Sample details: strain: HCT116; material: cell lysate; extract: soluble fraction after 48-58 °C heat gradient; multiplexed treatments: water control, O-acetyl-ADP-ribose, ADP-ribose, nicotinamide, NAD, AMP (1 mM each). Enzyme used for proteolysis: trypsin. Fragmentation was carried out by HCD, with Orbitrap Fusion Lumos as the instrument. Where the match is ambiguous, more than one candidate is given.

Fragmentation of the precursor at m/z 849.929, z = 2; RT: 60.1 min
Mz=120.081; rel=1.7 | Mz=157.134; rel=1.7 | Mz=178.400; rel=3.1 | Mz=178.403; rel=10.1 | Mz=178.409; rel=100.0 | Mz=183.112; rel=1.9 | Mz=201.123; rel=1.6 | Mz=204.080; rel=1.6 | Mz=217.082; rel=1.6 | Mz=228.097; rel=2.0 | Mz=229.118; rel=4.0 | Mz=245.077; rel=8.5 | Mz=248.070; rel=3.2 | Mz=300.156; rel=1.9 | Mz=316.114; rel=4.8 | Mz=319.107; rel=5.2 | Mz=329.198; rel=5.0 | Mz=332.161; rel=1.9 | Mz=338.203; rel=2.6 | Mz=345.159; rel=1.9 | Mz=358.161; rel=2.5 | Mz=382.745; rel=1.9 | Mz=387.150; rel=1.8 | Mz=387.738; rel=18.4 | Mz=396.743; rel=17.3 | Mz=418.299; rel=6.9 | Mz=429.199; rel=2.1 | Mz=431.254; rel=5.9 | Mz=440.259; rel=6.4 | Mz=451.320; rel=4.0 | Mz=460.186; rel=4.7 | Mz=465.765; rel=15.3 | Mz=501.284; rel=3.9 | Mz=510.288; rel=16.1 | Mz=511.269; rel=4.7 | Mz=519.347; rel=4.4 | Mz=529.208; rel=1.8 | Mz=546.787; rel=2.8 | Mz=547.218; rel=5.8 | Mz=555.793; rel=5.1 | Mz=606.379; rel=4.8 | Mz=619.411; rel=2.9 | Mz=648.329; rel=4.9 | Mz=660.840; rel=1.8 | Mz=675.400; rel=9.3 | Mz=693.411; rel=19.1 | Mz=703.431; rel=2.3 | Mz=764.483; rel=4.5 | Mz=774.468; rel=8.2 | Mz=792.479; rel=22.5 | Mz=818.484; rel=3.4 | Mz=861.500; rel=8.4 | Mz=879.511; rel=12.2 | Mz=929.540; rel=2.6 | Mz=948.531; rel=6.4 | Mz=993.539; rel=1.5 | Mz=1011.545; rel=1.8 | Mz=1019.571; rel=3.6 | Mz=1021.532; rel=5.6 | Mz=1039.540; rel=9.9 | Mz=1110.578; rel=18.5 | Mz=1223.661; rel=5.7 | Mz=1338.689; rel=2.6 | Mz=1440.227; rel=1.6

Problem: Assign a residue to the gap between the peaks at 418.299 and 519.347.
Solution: The observed gap, 101.048, agrees with the residue mass of threonine (T), 101.048.

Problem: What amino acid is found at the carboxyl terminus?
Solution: A (alanine).

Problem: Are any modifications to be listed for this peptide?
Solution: Yes, the peptide bears a TMTpro tag on the N-terminus and carbamidomethylation on C7.

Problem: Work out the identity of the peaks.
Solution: 300.16 (internal-ALD) | 316.11 (internal-DEA) | 319.11 (internal-SC(cam)A) | 345.16 (internal-C(cam)AL) | 358.16 (internal-LDE) | 387.15 (internal-DEAA) | 418.30 (b1) | 429.20 (internal-ALDE) | 460.19 (internal-C(cam)ALD) | 519.35 (b2) | 606.38 (b3) | 675.40 (b4-H2O) | 693.41 (b4) | 764.48 (a5) | 774.47 (b5-H2O) | 792.48 (b5) | 861.50 (b6-H2O) | 879.51 (b6) | 1011.55 (a7) | 1021.53 (b7-H2O) | 1039.54 (b7) | 1110.58 (b8) | 1223.66 (b9) | 1338.69 (b10)

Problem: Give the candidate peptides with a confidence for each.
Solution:
1) (tmtpro)-LTSSVSC(cam)ALDEAAA (99%)

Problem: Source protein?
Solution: Ankyrin repeat and KH domain-containing protein 1 (ANKHD1, Q8IWZ3), residues 175 to 188; it is shared, with other genes numbering 1.

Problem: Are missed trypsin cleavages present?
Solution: No missed sites.

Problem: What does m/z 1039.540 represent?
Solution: The peak at m/z 1039.540 belongs to b7, i.e. the first 7 residues (LTSSVSC), charge 1+.

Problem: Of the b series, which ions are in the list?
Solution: b1, b2, b3, b4, b5, b6, b7, b8, b9 and b10.